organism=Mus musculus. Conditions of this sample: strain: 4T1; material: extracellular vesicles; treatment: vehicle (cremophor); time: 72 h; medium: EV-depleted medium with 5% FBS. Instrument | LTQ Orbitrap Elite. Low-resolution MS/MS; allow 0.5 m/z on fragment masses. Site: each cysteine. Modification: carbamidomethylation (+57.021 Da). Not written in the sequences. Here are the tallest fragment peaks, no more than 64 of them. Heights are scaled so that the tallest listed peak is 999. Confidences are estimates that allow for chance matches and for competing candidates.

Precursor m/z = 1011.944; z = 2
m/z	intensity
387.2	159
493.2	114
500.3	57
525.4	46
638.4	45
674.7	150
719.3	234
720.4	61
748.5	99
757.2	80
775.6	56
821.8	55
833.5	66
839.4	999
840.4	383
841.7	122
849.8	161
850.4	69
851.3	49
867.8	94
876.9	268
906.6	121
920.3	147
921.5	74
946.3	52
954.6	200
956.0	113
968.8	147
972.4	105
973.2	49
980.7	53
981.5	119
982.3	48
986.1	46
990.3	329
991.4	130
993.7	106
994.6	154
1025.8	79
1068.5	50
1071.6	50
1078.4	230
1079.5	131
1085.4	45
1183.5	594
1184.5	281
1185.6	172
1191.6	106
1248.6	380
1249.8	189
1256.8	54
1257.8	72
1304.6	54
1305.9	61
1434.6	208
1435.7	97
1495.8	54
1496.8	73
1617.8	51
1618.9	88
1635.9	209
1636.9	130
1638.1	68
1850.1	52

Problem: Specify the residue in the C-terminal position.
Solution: R, that is, arginine.

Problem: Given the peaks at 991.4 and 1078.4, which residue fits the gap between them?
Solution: Spacing 87.0 -> serine (S), residue mass 87.0.

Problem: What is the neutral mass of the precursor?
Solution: That works out to 2021.873 Da: (m/z − 1.00728) × 2.

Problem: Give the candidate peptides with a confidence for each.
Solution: (-nh3)-CKPGYWGLSASNPEGCTR
Probability: 0.99

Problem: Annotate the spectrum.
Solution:
y(4)+ 493.2
y(6)+ 719.3
y(6)+ 13C 720.4
y(7)+ 833.5
y(16)++ 876.9
y(8)+ 920.3
y(8)+ 13C 921.5
y(9)+ 991.4
y(10)+ 1078.4
y(10)+ 13C 1079.5
b(10)-H2O+ 1085.4
y(11)+ 1191.6
y(12)+ 1248.6
b(12)+ 1304.6
y(13)+ 1434.6
y(13)+ 13C 1435.7